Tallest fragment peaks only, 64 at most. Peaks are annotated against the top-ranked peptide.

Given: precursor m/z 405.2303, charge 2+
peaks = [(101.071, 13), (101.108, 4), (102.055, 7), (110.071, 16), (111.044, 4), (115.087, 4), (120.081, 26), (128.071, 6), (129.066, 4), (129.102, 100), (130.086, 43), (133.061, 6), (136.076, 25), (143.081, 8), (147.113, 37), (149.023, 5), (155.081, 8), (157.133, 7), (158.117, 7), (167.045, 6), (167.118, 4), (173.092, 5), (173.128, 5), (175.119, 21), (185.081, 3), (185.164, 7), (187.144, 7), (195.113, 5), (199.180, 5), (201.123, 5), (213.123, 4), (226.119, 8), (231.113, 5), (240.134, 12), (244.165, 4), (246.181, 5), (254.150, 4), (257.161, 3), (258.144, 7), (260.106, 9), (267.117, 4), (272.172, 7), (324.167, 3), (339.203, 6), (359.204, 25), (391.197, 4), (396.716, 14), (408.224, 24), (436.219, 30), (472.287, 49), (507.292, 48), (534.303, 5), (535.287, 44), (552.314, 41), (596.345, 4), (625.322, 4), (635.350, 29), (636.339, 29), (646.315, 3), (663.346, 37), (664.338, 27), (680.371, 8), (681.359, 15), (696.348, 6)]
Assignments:
* 101.11 = a1
* 129.10 = y1-H2O
* 130.09 = y1-NH3
* 136.08 = immonium Y
* 147.11 = y1
* 267.12 = b5-NH3 2+
* 391.20 = NYI internal
* 396.72 = precursor-NH3 2+
* 635.35 = a6
* 646.32 = b6-NH3
* 663.35 = b6
* 664.34 = y6-NH3
* 681.36 = y6
Peptide call: KGSNYIK (doubtful, 30%)
Observed mass: 808.446 Da

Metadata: This one is from Drosophila melanogaster. Peptides were produced with trypsin as the protease. The measurements used Q Exactive as the mass spectrometer and HCD for fragmentation.